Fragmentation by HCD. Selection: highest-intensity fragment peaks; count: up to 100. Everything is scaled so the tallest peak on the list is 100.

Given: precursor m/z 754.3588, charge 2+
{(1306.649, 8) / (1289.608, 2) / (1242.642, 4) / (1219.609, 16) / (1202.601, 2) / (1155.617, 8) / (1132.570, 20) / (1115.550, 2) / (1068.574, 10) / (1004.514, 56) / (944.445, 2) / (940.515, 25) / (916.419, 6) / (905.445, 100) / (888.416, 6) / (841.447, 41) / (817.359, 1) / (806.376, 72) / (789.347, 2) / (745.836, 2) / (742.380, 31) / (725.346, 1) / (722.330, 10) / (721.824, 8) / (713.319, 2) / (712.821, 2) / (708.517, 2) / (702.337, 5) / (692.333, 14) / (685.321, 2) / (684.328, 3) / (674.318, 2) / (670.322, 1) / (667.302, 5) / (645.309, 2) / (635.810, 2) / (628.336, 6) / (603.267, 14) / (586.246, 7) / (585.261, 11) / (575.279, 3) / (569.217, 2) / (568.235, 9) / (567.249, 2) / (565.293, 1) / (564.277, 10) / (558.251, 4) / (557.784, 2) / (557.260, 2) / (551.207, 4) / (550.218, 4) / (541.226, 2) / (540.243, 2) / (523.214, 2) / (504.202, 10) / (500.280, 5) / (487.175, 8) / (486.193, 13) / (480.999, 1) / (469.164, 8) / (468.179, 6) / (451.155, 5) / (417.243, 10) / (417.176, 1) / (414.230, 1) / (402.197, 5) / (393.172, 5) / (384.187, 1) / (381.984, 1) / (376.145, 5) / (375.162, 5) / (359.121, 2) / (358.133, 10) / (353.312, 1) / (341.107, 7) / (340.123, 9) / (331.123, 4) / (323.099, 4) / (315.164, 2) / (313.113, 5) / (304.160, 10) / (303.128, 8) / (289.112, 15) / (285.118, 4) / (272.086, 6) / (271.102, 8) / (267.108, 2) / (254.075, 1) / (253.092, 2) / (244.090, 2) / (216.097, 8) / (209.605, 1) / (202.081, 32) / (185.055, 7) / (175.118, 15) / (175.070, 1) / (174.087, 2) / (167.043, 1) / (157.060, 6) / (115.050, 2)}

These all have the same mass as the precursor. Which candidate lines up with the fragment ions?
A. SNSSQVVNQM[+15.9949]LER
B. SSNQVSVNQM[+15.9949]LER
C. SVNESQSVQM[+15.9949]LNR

The answer is SNSSQVVNQM[+15.9949]LER, option A. Series b and y, matched ions: 17 for A, 14 for B and 1 for C.

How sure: very strong
Peak identities: 157.06: SS-H2O internal; 174.09: a2; 175.07: SS internal; 175.12: y1; 185.06: b2-NH3; 202.08: b2; 216.10: SQ internal; 271.10: b3-H2O; 272.09: b3-NH3; 285.12: SSQ-H2O internal; 289.11: b3; 303.13: SSQ internal; 304.16: y2; 315.16: SQV internal; 358.13: b4-H2O; 359.12: b4-NH3; 376.15: b4; 402.20: SSQV internal; 414.23: SQVV internal; 417.24: y3; 486.19: b5-H2O; 487.18: b5-NH3; 500.28: y4-CH4SO; 504.20: b5; 557.78: y9-H2O²⁺; 564.28: y4; 585.26: b6-H2O; 586.25: b6-NH3; 603.27: b6; 628.34: y5-CH4SO; 645.31: y11-NH3²⁺; 674.32: y5-H2O; 684.33: b7-H2O; 692.33: y5; 702.34: b7; 742.38: y6-CH4SO; 789.35: y6-NH3; 806.38: y6; 841.45: y7-CH4SO; 888.42: y7-NH3; 905.45: y7; 940.52: y8-CH4SO; 944.45: b9; 1004.51: y8; 1068.57: y9-CH4SO; 1115.55: y9-NH3; 1132.57: y9; 1219.61: y10; 1242.64: y11-CH4SO; 1289.61: y11-NH3